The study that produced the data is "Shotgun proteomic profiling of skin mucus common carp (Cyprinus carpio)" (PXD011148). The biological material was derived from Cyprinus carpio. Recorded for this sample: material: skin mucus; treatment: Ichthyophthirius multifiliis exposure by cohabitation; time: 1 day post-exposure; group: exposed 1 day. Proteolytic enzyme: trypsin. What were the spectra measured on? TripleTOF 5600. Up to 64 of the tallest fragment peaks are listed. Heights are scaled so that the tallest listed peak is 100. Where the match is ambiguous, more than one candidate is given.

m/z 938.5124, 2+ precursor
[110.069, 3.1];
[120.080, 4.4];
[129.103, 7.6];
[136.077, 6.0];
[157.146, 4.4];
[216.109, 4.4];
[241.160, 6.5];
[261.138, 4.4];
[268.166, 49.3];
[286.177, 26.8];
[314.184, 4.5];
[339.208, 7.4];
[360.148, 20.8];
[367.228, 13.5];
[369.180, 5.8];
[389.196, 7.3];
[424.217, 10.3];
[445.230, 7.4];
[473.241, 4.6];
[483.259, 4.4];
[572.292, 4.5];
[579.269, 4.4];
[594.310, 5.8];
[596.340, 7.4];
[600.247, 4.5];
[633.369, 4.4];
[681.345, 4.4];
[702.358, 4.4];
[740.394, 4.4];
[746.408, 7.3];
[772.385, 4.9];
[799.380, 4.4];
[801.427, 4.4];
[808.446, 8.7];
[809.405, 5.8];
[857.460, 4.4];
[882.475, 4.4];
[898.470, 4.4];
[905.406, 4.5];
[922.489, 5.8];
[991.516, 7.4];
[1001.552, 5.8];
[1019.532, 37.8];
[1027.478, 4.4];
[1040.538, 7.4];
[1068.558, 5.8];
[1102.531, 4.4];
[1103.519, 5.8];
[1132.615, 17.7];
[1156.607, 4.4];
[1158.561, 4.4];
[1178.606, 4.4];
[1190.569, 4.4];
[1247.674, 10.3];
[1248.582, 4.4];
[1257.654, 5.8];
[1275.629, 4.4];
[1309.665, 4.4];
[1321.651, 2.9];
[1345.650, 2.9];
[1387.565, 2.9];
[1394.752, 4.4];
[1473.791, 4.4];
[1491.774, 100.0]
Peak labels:
  424.217 y3
  594.310 y5
  681.345 y6
  809.405 y7
  922.489 y8
  1019.532 y9
  1132.615 y10
  1247.674 y11
  1394.752 y12
  1491.774 y13
  746.408 y13++
  286.177 b3
  857.460 b8
  129.103 y1-H2O
  1001.552 y9-H2O
  1473.791 y13-H2O
  268.166 b3-H2O
  367.228 b4-H2O
  120.080 Imm-F
  136.077 Imm-Y
Likeliest peptide: ALTVPFDLPLQSGIYNK
Chance of being right: 0.99
Modified residues: none | Chemical formula: C88H138N20O25 | Calculated monoisotopic mass: 1875.0142 Da | Error: -2.1 ppm | Share of listed intensity explained: 59% | Cleavages seen: 11 of 16 | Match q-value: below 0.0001 | Measured neutral mass: 1875.010 Da